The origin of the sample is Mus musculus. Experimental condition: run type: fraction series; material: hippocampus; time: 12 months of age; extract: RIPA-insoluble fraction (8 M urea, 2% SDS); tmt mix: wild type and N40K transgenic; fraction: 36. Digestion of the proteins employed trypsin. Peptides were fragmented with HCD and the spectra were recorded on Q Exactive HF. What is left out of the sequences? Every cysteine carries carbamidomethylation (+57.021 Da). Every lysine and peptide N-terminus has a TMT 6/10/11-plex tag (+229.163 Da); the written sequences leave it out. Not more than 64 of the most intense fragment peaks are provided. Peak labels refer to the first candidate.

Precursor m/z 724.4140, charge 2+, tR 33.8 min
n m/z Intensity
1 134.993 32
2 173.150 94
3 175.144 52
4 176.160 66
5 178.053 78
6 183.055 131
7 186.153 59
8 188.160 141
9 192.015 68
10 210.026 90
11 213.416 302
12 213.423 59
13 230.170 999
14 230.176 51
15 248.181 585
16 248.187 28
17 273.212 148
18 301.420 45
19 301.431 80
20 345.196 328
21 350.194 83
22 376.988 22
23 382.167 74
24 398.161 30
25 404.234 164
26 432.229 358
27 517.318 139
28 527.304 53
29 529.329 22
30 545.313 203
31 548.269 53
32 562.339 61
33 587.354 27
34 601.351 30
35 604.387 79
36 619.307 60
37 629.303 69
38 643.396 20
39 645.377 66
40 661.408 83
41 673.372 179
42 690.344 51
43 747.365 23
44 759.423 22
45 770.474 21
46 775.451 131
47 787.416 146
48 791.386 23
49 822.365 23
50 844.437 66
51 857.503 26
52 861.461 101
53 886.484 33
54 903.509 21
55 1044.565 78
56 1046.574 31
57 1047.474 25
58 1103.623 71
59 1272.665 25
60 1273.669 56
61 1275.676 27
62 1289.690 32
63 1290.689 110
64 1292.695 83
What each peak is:
- 604.387: y3
- 661.408: y4
- 775.451: y5
- 903.509: y6
- 1103.623: y8
- 345.196: b1
- 432.229: b2
- 545.313: b3
- 673.372: b4
- 787.416: b5
- 844.437: b6
- 601.351: b7^2
- 643.396: y4-H2O
- 886.484: y6-NH3
- 527.304: b3-H2O
- 404.234: a2
- 517.318: a3
- 645.377: a4
- 759.423: a5
- 529.329: internal NGK
- 230.170: tag ion
What it could be:
#1 DSLQNGKLD | very strong, 99%
Precursor error: +3.5 ppm; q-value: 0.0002; Source protein: TLC domain-containing protein 4 (Tlcd4, Q8CGF5); Residues: 268-276; Taxon: Mus musculus; Order not shown by the fragments: L8-D9